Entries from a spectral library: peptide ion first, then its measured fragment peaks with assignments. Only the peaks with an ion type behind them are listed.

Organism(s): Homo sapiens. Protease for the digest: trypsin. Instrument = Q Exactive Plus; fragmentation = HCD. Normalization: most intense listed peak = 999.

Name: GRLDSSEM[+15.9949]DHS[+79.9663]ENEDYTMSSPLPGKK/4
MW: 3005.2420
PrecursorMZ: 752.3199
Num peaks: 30
102.055 173 E immonium
104.053 254 M immonium
110.072 70 H immonium
129.102 680 y(1)-H2O
130.086 119 y(1)-NH3
136.076 798 Y immonium
147.113 164 y(1)
175.071 45 internal SS
245.076 58 internal ED
283.175 317 internal PGK
429.282 999 y(4)
442.240 157 b(4)
639.418 502 y(6)
726.448 173 y(7)
728.790 44 b(13)-H3PO4²⁺
745.341 46 b(7)
777.775 177 b(13)²⁺
793.314 150 b(14)-H3PO4²⁺
813.486 435 y(8)
842.305 181 b(14)²⁺
850.823 335 b(15)-H3PO4²⁺
890.806 73 b(15)-H2O²⁺
899.816 748 b(15)²⁺
944.535 212 y(9)
981.340 56 b(16)²⁺
982.868 60 b(17)-H3PO4²⁺
1007.399 60 b(9)
1022.871 257 b(17)-H2O²⁺
1023.359 159 b(17)-NH3²⁺
1045.564 55 y(10)
Estimated confidence: good, 95%